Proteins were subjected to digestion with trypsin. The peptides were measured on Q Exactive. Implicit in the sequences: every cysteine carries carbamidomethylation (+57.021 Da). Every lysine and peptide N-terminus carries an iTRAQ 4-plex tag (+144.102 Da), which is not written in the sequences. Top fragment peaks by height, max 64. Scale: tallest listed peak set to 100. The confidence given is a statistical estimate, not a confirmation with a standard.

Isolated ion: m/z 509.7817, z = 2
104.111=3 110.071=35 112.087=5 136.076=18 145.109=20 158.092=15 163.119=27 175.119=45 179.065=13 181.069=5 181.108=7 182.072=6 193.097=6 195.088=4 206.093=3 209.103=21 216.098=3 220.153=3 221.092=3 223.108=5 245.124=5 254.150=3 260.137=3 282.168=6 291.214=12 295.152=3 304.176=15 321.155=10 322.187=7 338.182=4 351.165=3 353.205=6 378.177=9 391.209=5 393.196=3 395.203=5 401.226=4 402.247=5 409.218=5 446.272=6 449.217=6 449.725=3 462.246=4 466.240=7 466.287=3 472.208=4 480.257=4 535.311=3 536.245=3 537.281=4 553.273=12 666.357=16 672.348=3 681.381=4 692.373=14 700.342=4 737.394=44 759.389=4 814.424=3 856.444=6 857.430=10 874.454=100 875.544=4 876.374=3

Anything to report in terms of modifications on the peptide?
No modifications to list.

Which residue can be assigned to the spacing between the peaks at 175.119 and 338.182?
A gap of 163.063 fits tyrosine (Y), residue mass 163.063.

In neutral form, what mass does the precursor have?
Neutral mass = 2 × (m/z − 1.00728) = 1017.549 Da.

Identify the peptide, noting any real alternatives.
HALSAGYR - almost certain, 99%

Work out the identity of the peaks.
| m/z | ion |
|---|---|
| 110.071 | imm. H |
| 112.087 | imm. R-NH3 |
| 136.076 | imm. Y |
| 145.109 | intact tag |
| 158.092 | y1-NH3 |
| 175.119 | y1 |
| 216.098 | internal-SAG |
| 282.168 | b1 |
| 321.155 | y2-NH3 |
| 338.182 | y2 |
| 353.205 | b2 |
| 378.177 | y3-NH3 |
| 395.203 | y3 |
| 449.217 | y4-NH3 |
| 466.240 | y4 |
| 466.287 | b3 |
| 535.311 | b4-H2O |
| 536.245 | y5-NH3 |
| 553.273 | y5 |
| 666.357 | y6 |
| 681.381 | b6 |
| 737.394 | y7 |